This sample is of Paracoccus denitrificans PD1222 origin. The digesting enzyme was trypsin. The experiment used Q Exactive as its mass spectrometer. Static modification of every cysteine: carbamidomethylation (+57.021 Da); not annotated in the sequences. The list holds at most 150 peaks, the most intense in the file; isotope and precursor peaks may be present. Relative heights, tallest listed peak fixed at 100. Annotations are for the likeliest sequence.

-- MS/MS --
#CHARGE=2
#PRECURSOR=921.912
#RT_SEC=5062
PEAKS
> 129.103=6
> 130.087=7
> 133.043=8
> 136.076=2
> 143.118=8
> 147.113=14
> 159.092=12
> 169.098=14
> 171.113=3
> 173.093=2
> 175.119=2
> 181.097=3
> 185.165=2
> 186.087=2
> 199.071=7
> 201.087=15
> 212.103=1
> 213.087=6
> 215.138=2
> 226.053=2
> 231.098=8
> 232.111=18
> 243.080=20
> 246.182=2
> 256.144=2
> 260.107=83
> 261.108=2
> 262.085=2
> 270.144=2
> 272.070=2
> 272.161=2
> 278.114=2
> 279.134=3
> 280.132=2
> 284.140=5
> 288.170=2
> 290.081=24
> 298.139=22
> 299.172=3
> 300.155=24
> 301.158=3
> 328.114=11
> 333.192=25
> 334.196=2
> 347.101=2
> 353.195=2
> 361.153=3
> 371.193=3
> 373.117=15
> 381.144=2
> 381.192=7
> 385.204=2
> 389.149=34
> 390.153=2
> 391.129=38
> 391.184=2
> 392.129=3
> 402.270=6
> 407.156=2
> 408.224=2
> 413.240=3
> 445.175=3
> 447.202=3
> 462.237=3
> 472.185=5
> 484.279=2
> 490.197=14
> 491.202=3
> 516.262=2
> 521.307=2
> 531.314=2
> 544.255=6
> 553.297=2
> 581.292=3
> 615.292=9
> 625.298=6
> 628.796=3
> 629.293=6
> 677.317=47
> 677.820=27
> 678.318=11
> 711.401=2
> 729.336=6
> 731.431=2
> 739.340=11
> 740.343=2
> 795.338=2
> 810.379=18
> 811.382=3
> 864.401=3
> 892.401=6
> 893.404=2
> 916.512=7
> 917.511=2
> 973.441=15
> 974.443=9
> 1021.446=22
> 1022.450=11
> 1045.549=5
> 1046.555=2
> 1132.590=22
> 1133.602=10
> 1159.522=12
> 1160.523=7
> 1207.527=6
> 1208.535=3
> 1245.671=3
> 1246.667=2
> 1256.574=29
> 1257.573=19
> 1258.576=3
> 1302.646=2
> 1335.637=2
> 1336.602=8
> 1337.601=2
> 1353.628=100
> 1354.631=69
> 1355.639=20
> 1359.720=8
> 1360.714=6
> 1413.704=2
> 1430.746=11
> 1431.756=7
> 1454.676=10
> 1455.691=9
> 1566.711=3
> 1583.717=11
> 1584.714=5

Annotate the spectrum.
y10 1353.628
b2 260.107
y10 M+1 1354.631
y10 2+ 677.317
int CET 391.129
b3 389.149
y9 1256.574
y10 2+ M+1 677.820
y2 333.192
int CE 290.081
y10 M+2 1355.639
y9 M+1 1257.573
a2 232.111
y6 810.379
y7 973.441
int CET-H2O 373.117
y1 147.113
b4 490.197
imm W 159.092
y8 1159.522
y10 2+ M+2 678.318
y12 1583.717
y5 739.340
y11 1454.676
y11 M+1 1455.691
int PPWYA 615.292
y7 M+1 974.443
imm C(cam) 133.043
y10-NH3 1336.602
int ET 231.098
y8 M+1 1160.523
y1-NH3 130.087
int PPW 381.192
int ET-H2O 213.087
int PPWY 544.255
int PPWYAN 729.336
y4 625.298
y1-H2O 129.103
b4-H2O 472.185
y12 M+1 1584.714
int PW 284.140
y6 M+1 811.382
y3 462.237
int PWY 447.202
int CET M+1 392.129
y9 2+ 628.796
a3 361.153
y9 M+2 1258.576
b4 M+1 491.202
b2 M+1 261.108
y10-NH3 M+1 1337.601
y5 M+1 740.343
b3 M+1 390.153
y2 M+1 334.196
int PW-CO 256.144
int AN 186.087
int CE-H2O 272.070
int NYE 407.156
int CE-CO 262.085
int NY 278.114
imm Y 136.076

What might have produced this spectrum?
VCETPPWYANYEWK (99%)
Likely interfering peptide: AEVIANLSEGQTVEGVVK [z=2] - b2 201.087, y2 246.182, b3 300.155, y4 402.270, b4 413.240, b5 484.279, y5 531.314, b7 711.401, y7 731.431, y9 916.512, y10 1045.549, y11 1132.590, y12 1245.671, y13 1359.720, y14 1430.746